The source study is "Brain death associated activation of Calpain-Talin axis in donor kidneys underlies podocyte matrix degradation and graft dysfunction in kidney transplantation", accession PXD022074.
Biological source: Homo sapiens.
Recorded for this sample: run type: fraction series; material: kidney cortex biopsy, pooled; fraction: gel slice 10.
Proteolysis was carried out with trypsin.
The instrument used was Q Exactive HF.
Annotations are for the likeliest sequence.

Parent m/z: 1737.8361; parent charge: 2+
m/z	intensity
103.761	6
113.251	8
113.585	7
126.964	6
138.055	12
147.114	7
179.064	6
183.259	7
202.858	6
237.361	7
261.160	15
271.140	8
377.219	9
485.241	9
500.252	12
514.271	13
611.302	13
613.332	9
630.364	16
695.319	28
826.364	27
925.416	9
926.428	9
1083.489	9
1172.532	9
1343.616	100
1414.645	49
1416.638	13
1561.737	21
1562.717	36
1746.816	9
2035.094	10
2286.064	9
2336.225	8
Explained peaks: y1 +K 147.114; y3 +VM 377.219; y6 +SC(+57.02)A 695.319; y7 +M 826.364; y8 +V 925.416; y10 +GT 1083.489; y12 +PY 1343.616; y13 +A 1414.645; y14 +F 1561.737; b2 +IF 261.160; b6 630.364; b14 1416.638; b5-NH3 514.271; b6-NH3 613.332; internal VGN 271.140; internal PEELAA 611.302; y8 isotope 926.428
Proposed sequence: IFVGNVDGADTTPEELAALFAPYGTVMSC(+57.02)AVMK (prob. 0.90)
PTMs: carbamidomethylation on C29
Molecular formula: C154H240N36O49S3
Mass error: +0.6 ppm
Intensity explained: 68%
Bond coverage: 12 of 32
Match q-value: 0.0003
Protein match: RNA-binding protein 14 (RBM14, Q96PK6)
Protein's organism: Homo sapiens
Measured neutral mass: 3473.658 Da